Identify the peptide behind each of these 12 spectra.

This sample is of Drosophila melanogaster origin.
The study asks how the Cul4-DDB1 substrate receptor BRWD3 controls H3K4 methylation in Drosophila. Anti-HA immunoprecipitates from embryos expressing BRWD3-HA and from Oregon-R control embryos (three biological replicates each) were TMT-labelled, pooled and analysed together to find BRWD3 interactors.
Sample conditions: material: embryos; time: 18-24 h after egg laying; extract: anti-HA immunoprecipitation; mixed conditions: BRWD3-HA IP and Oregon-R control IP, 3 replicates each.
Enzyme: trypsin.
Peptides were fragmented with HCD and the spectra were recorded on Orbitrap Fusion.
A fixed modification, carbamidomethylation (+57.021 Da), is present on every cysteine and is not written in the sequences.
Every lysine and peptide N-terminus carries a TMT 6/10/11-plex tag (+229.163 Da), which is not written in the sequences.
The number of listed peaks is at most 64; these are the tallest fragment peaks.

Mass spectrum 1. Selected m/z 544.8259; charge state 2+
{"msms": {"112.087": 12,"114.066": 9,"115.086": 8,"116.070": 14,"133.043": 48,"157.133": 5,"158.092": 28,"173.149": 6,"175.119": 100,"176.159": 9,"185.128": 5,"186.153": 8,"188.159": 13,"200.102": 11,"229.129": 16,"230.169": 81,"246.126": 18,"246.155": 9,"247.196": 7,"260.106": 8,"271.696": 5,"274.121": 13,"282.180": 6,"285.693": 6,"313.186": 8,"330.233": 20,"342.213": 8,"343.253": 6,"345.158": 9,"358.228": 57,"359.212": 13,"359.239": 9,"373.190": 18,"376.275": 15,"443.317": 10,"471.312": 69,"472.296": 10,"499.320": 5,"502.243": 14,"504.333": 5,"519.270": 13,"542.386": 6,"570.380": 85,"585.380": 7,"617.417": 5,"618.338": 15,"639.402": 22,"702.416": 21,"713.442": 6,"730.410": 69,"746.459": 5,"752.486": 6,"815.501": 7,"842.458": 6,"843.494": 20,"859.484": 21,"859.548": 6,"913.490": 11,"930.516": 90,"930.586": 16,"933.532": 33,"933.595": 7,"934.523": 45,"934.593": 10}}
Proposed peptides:
#1 QLVCLAR [near certain]
Neutral mass: 1087.637 Da | Order taken from the database: none
Marked peaks: 175.119 = y1 | 570.380 = b3 | 230.169 = cleaved tag | 730.410 = b4 | 471.312 = b2 | 358.228 = b1 | 133.043 = imm. C(cam) | 158.092 = y1-NH3 | 702.416 = a4 | 843.494 = b5 | 330.233 = a1 | 246.126 = internal-CL-CO | 373.190 = internal-LVC | 229.129 = y2-NH3 | 618.338 = y5 | 502.243 = y4-NH3 | 274.121 = internal-CL | 519.270 = y4 | 112.087 = imm. R-NH3 | 443.317 = a2 | 345.158 = internal-CLA | 359.239 = y3 | 246.155 = y2 | 260.106 = internal-VC | 342.213 = y3-NH3 | 815.501 = a5 | 542.386 = a3 | 185.128 = internal-LA | 157.133 = internal-LA-CO

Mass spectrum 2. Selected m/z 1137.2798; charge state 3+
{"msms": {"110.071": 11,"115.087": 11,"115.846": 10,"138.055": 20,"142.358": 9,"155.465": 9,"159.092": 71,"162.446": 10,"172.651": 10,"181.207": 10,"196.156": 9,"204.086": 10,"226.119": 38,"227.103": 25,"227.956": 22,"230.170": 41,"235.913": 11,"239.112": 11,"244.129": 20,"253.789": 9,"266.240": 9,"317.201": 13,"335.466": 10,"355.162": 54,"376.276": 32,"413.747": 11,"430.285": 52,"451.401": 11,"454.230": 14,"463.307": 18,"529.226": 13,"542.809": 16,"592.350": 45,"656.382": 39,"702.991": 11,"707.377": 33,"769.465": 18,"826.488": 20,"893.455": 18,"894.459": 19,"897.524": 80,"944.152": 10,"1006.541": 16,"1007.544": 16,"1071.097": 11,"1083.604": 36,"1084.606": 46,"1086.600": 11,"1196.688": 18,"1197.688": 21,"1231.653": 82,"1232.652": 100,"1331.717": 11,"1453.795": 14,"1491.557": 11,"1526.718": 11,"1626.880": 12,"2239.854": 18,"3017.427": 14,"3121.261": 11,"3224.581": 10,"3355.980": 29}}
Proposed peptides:
#1 SIPELGAWLQQSSPEQVVPQLWDESK [very likely]
Neutral mass: 3408.818 Da | Order taken from the database: P3-E4, Q10-S13, P14-V18, P19-Q20
Marked peaks: 1232.652 = y8 iso1 | 1231.653 = y8 | 897.524 = b7 | 159.092 = imm. W | 355.162 = internal-PEQ | 430.285 = b2 | 1084.606 = b8 iso1 | 592.350 = y3 | 230.170 = cleaved tag | 656.382 = b4 | 226.119 = internal-PQ | 1083.604 = b8 | 707.377 = y4 | 376.276 = y1 | 227.103 = internal-PE | 1197.688 = b9 iso1 | 826.488 = b6 | 894.459 = y5 iso1 | 1196.688 = b9 | 463.307 = y2 | 893.455 = y5 | 769.465 = b5 | 1007.544 = y6 iso1 | 1006.541 = y6 | 454.230 = internal-PEQV | 317.201 = b1 | 1626.880 = b13

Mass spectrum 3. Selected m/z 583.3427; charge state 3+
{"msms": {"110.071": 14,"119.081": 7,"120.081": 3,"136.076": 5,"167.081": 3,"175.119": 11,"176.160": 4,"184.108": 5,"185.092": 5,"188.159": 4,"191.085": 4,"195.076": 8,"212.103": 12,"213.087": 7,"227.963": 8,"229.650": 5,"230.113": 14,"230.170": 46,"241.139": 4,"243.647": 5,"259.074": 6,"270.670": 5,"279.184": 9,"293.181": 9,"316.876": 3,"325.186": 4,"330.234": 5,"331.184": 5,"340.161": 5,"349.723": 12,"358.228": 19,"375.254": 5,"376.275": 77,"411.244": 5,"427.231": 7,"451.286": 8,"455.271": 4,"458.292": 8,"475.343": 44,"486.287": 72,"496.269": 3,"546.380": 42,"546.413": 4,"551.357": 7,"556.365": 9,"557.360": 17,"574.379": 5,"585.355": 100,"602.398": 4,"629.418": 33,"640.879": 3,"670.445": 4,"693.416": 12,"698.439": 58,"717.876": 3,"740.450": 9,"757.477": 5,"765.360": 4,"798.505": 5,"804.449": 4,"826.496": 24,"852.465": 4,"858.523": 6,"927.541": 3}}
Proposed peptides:
#1 QQVIQTQM(ox)AVK [near certain]
Neutral mass: 1747.006 Da | Order taken from the database: none
Marked peaks: 585.355 = b3 | 376.275 = y1 | 486.287 = b2 | 698.439 = b4 | 230.170 = cleaved tag | 475.343 = y2 | 546.380 = y3 | 629.418 = y4-CH4SO | 826.496 = b5 | 358.228 = b1 | 557.360 = a3 | 230.113 = internal-QT | 212.103 = internal-QT-H2O | 693.416 = y4 | 458.292 = a2 | 858.523 = y6-CH4SO | 330.234 = a1 | 411.244 = y5++ | 757.477 = y5-CH4SO | 798.505 = a5 | 804.449 = y5-NH3 | 670.445 = a4 | 927.541 = b6

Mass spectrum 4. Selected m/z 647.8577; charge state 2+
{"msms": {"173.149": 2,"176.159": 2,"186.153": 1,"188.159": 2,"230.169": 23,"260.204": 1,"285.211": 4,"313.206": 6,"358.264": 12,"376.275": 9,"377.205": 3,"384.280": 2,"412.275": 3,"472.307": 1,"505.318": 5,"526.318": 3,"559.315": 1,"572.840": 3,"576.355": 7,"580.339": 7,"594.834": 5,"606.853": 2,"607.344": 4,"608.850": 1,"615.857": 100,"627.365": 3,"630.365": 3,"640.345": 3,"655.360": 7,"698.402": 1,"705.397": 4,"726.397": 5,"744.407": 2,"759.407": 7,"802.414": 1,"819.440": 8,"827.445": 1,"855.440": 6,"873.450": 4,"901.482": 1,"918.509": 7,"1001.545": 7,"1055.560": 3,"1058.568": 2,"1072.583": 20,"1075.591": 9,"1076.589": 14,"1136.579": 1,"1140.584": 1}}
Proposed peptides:
#1 M(ox)VNEAEK [very likely]
Neutral mass: 1293.701 Da | Order taken from the database: none
Marked peaks: 615.857 = precursor-CH4SO++ | 230.169 = cleaved tag | 358.264 = y1-H2O | 376.275 = y1 | 819.440 = y5 | 918.509 = y6 | 576.355 = y3 | 655.360 = b4-CH4SO | 855.440 = b6-CH4SO | 726.397 = b5-CH4SO | 505.318 = y2 | 705.397 = y4 | 526.318 = b3-CH4SO | 412.275 = b2-CH4SO | 377.205 = b1 | 802.414 = y5-NH3 | 901.482 = y6-NH3

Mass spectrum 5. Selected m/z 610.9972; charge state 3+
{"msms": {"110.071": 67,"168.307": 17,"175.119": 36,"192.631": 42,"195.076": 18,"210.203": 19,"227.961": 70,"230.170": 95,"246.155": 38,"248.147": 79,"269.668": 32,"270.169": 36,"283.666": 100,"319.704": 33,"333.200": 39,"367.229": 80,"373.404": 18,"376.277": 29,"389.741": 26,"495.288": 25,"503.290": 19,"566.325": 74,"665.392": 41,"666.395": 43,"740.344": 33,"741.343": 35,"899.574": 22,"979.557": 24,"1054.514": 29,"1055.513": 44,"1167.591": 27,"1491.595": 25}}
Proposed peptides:
#1 HQAVLAEINNHEAR [near certain]
Neutral mass: 1829.970 Da | Order taken from the database: A6-I8, N9-E12
Marked peaks: 283.666 = b3++ | 230.170 = cleaved tag | 367.229 = b1 | 248.147 = b2++ | 566.325 = b3 | 110.071 = imm. H | 665.392 = b4 | 333.200 = b4++ | 246.155 = y2 | 175.119 = y1 | 740.344 = y6 | 389.741 = b5++ | 495.288 = b2

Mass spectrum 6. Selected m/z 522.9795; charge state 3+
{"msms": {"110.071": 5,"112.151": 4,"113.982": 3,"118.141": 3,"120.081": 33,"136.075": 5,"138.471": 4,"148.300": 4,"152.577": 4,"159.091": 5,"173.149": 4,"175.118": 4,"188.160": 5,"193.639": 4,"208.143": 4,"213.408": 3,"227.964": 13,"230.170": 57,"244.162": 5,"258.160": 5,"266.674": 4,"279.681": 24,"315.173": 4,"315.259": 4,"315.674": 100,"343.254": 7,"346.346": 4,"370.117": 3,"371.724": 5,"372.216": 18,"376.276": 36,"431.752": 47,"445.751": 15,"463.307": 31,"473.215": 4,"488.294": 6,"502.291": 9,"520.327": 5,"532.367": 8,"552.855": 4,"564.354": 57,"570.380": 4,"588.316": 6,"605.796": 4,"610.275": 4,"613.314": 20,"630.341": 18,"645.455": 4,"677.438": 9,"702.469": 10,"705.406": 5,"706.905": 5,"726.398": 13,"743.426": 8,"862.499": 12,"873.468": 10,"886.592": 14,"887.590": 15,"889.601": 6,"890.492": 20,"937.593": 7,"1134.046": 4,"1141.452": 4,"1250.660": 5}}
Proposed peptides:
#1 REDLFITSK [near certain]
Neutral mass: 1565.917 Da | Order taken from the database: none
Marked peaks: 315.674 = b3++ | 230.170 = cleaved tag | 564.354 = y3 | 376.276 = y1 | 120.081 = imm. F | 463.307 = y2 | 890.492 = b5 | 613.314 = b3-NH3 | 372.216 = b4++ | 630.341 = b3 | 445.751 = b5++ | 726.398 = b4-NH3 | 862.499 = a5 | 873.468 = b5-NH3 | 502.291 = b6++ | 677.438 = y4 | 743.426 = b4 | 937.593 = y6 | 258.160 = b2++ | 193.639 = b1++

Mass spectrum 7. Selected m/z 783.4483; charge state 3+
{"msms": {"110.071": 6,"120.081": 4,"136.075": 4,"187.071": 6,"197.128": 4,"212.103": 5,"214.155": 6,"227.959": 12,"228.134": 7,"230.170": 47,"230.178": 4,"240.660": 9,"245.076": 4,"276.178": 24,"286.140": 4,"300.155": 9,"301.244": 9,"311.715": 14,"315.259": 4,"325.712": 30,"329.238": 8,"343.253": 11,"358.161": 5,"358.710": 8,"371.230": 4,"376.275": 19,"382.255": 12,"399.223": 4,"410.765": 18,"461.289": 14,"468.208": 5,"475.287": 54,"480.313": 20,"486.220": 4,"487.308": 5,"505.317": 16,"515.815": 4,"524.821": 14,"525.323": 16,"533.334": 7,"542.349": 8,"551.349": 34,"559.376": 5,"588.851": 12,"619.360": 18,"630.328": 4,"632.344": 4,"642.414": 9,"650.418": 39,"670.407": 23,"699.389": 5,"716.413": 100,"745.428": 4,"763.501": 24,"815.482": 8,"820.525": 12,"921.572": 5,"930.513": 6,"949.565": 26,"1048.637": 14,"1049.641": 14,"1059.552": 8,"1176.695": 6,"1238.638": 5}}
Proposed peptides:
#1 LHAVLGEVQLEDVPNEK [near certain]
Neutral mass: 2347.323 Da | Order taken from the database: none
Marked peaks: 716.413 = y4 | 475.287 = b7++ | 230.170 = cleaved tag | 650.418 = b4 | 551.349 = b3 | 325.712 = b4++ | 949.565 = b7 | 763.501 = b5 | 276.178 = b3++ | 480.313 = b2 | 376.275 = y1 | 619.360 = y3 | 410.765 = b6++ | 505.317 = y2 | 525.323 = b8++ iso1 | 1049.641 = b8 iso1 | 1048.637 = b8 | 524.821 = b8++ | 820.525 = b6 | 382.255 = b5++ | 588.851 = b9++ | 343.253 = b1 | 300.155 = internal-LGE | 240.660 = b2++ | 358.710 = y4++ | 815.482 = y5 | 1059.552 = y7 | 533.334 = b3-H2O | 228.134 = internal-VQ | 930.513 = y6 | 1176.695 = b9 | 110.071 = imm. H | 187.071 = internal-GE | 212.103 = internal-PN | 921.572 = a7 | 358.161 = internal-LED | 487.308 = y2-H2O | 699.389 = y4-NH3 | 399.223 = internal-VLGE | 197.128 = internal-VP | 486.220 = internal-QLED | 245.076 = internal-ED | 315.259 = a1 | 286.140 = internal-GEV | 515.815 = b8-H2O++

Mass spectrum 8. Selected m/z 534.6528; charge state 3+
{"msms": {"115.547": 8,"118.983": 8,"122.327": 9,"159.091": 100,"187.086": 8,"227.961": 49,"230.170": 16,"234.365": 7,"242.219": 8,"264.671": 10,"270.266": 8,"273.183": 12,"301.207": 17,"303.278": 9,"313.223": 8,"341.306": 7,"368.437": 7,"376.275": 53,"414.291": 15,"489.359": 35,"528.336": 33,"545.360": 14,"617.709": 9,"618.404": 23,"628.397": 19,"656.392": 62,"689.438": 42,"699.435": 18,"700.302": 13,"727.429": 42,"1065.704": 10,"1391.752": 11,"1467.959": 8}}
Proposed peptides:
#1 ALNQAWAELK [near certain]
Neutral mass: 1600.937 Da | Order taken from the database: none
Marked peaks: 159.091 = imm. W | 656.392 = b4 | 376.275 = y1 | 689.438 = y4 | 727.429 = b5 | 489.359 = y2 | 528.336 = b3 | 618.404 = y3 | 628.397 = a4 | 699.435 = a5 | 301.207 = b1 | 230.170 = cleaved tag | 414.291 = b2

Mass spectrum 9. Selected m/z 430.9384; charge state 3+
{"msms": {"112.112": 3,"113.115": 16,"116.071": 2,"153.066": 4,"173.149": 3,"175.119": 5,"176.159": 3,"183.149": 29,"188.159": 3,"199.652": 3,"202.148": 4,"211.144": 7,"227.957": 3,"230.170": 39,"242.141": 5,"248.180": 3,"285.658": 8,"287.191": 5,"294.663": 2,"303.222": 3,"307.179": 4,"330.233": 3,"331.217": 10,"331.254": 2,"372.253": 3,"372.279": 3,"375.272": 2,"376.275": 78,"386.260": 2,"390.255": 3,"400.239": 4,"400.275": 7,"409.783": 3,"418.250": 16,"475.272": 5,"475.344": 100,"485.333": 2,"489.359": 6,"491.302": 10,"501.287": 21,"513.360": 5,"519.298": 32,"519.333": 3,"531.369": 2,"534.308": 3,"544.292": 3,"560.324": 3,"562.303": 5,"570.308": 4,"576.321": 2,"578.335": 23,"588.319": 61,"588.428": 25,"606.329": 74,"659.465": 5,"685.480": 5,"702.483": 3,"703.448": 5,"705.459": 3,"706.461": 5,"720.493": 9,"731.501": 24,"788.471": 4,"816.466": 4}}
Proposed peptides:
#1 TSTSPIVK [near certain]
Neutral mass: 1289.793 Da | Order taken from the database: none
Marked peaks: 475.344 = y2 | 376.275 = y1 | 606.329 = b4 | 588.319 = b4-H2O | 230.170 = cleaved tag | 519.298 = b3 | 183.149 = internal-PI-CO | 588.428 = y3 | 578.335 = a4 | 501.287 = b3-H2O | 418.250 = b2 | 491.302 = a3 | 331.217 = b1 | 211.144 = internal-PI | 685.480 = y4 | 400.239 = b2-H2O | 788.471 = a6 | 816.466 = b6 | 303.222 = a1 | 390.255 = a2

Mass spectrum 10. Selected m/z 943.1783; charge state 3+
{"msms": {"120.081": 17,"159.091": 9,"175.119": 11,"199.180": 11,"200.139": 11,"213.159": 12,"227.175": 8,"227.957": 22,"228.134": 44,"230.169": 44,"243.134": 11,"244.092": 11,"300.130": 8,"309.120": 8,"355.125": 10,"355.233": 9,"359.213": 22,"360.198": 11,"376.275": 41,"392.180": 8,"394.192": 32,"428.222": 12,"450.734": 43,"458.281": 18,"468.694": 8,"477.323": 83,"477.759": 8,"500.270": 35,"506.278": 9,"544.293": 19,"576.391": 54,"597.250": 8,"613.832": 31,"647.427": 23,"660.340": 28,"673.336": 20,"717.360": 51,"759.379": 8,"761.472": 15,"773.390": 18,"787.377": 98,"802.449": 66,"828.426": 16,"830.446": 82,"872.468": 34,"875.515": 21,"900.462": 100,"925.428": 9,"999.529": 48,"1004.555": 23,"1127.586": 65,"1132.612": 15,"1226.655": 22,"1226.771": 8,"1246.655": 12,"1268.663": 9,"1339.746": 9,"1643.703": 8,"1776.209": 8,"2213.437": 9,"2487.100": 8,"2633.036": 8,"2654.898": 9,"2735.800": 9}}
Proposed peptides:
#1 EGQENIVQVLLENGAENNAVTK [near certain]
Neutral mass: 2826.513 Da | Order taken from the database: G2-Q3, L11-E12, G14-A15
Marked peaks: 900.462 = b6 | 787.377 = b5 | 477.323 = y2 | 1127.586 = b8 | 576.391 = y3 | 999.529 = b7 | 228.134 = internal-NI | 230.169 = cleaved tag | 376.275 = y1 | 872.468 = a6 | 647.427 = y4 | 1004.555 = y7 | 1226.655 = b9 | 359.213 = b1 | 875.515 = y6 | 673.336 = b4 | 544.293 = b3 | 761.472 = y5 | 1132.612 = y9 | 1246.655 = y10 | 213.159 = internal-IV | 200.139 = internal-NI-CO | 244.092 = internal-EN | 199.180 = internal-LL-CO | 243.134 = internal-LE | 1339.746 = b10 | 227.175 = internal-LL | 759.379 = a5 | 300.130 = internal-NNA

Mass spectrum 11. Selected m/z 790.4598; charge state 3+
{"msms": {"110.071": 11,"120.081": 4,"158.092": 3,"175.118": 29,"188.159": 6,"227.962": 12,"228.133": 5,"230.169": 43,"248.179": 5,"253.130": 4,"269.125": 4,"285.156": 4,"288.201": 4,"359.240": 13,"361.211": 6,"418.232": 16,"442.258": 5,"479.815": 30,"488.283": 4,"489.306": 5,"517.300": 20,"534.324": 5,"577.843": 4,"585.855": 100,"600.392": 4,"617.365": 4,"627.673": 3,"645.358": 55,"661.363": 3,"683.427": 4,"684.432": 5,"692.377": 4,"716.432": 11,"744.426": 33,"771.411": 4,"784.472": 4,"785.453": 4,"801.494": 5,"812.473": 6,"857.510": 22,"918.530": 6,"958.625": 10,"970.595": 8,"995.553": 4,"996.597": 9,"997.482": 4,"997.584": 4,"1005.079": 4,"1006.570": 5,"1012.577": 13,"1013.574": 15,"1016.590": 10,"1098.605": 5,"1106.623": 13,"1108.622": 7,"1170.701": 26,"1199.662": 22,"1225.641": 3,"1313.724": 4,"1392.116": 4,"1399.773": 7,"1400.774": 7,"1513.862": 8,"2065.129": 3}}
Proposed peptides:
#1 MGVQVLINDPDKLEAIR [near certain]
Neutral mass: 2368.358 Da | Order taken from the database: N8-D9, P10-D11, K12-L13
Marked peaks: 585.855 = y8++ | 645.358 = b4 | 230.169 = cleaved tag | 744.426 = b5 | 479.815 = y6++ | 175.118 = y1 | 1170.701 = y8 | 857.510 = b6 | 1199.662 = b9 | 517.300 = b3 | 418.232 = b2 | 359.240 = y3 | 716.432 = a5 | 958.625 = y6 | 970.595 = b7 | 1400.774 = y10 iso1 | 1399.773 = y10 | 361.211 = b1 | 812.473 = internal-PDKLE | 918.530 = y14-NH3++ | 228.133 = internal-VQ | 489.306 = a3 | 1005.079 = y16++ | 617.365 = a4 | 683.427 = internal-PDKL | 600.392 = internal-KLE | 488.283 = y4 | 285.156 = internal-GVQ | 288.201 = y2 | 158.092 = y1-NH3 | 2065.129 = b15-NH3

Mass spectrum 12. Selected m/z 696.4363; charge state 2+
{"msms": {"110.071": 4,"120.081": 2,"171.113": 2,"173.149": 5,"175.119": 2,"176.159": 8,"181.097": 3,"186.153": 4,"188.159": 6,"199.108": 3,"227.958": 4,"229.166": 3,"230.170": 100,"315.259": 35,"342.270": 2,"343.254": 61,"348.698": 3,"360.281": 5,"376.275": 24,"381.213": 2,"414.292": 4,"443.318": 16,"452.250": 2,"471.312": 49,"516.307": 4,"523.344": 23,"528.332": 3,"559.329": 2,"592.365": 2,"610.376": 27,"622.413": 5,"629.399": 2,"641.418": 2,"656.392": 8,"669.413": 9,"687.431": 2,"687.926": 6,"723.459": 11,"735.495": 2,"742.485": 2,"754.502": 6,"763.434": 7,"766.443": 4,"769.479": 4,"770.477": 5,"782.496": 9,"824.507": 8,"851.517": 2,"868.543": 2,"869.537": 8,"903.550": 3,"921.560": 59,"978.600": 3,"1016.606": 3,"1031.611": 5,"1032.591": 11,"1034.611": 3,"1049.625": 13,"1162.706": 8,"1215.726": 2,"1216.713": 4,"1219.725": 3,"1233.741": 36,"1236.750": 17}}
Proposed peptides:
#1 LQPTLSFK [near certain]
Neutral mass: 1390.858 Da | Order taken from the database: none
Marked peaks: 230.170 = cleaved tag | 343.254 = b1 | 921.560 = y6 | 471.312 = b2 | 315.259 = a1 | 610.376 = y3 | 376.275 = y1 | 523.344 = y2 | 443.318 = a2 | 1049.625 = y7 | 723.459 = y4 | 1032.591 = y7-NH3 | 669.413 = b4 | 782.496 = b5 | 824.507 = y5 | 687.926 = precursor-NH3++ | 754.502 = a5 | 1031.611 = y7-H2O | 516.307 = y7-H2O++ | 1016.606 = b7 | 181.097 = internal-PT-H2O | 903.550 = y6-H2O | 199.108 = internal-PT | 171.113 = internal-PT-CO | 687.431 = precursor-H2O++ | 592.365 = y3-H2O | 851.517 = b6-H2O | 641.418 = a4 | 120.081 = imm. F